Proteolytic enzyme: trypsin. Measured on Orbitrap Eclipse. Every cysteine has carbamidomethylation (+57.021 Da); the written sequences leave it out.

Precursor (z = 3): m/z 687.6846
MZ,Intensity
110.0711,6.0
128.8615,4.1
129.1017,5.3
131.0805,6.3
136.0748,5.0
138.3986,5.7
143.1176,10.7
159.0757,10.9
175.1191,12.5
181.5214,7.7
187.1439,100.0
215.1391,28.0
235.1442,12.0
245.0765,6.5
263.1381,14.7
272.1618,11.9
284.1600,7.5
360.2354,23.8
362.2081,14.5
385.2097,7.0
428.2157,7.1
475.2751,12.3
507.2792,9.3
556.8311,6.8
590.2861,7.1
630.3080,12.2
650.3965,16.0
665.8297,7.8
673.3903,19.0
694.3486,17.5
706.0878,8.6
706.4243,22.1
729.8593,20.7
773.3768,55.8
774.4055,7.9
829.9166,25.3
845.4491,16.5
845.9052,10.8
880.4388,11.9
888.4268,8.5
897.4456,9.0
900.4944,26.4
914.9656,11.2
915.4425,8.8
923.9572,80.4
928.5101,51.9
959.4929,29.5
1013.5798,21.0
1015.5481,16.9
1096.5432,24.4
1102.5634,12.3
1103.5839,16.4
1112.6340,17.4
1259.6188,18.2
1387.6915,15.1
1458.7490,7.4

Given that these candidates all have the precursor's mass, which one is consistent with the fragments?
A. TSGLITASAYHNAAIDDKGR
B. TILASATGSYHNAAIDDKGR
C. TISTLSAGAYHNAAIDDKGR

C, sequence TISTLSAGAYHNAAIDDKGR.

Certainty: very high
Labelled peaks: 110.07 = H immonium, 131.08 = internal SA-CO, 136.07 = Y immonium, 159.08 = internal SA, 175.12 = y1, 187.14 = a2, 215.14 = b2, 272.16 = internal LSA, 284.16 = b3-H2O, 360.24 = y3, 385.21 = b4-H2O, 590.29 = y5, 630.31 = y11++, 665.83 = y12++, 694.35 = y13++, 729.86 = y14++, 773.38 = y15++, 774.41 = y7, 829.92 = y16++, 845.45 = y8, 880.44 = y17++, 914.97 = y18-H2O++, 915.44 = b18++, 923.96 = y18++, 959.49 = y9, 1096.54 = y10, 1102.56 = b11, 1259.62 = y11, 1387.69 = y13